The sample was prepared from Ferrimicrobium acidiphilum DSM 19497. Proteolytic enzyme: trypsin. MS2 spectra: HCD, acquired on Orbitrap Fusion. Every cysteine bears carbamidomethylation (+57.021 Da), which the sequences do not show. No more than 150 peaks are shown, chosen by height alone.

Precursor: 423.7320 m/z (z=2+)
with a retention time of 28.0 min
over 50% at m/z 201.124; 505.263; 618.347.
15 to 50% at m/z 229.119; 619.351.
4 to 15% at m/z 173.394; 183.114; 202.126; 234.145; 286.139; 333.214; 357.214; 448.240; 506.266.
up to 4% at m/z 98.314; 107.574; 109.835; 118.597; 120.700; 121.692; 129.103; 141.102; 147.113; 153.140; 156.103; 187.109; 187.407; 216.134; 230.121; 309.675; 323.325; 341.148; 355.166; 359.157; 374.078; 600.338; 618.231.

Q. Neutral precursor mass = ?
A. M = (m/z − 1.00728) × 2 = 845.449 Da.

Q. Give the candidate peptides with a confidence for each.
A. {"DLIGDVSK": "99%"}

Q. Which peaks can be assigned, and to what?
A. 129.103 y1-H2O+; 147.113 y1+; 187.109 VS internal; 201.124 a2+; 202.126 a2+ M+1; 216.134 y2-H2O+; 229.119 b2+; 230.121 b2+ M+1; 234.145 y2+; 286.139 IGD internal; 309.675 y6++; 333.214 y3+; 357.214 y7-H2O++; 359.157 GDVS internal; 448.240 y4+; 505.263 y5+; 506.266 y5+ M+1; 600.338 y6-H2O+; 618.347 y6+; 619.351 y6+ M+1

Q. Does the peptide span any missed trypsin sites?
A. Count: 0.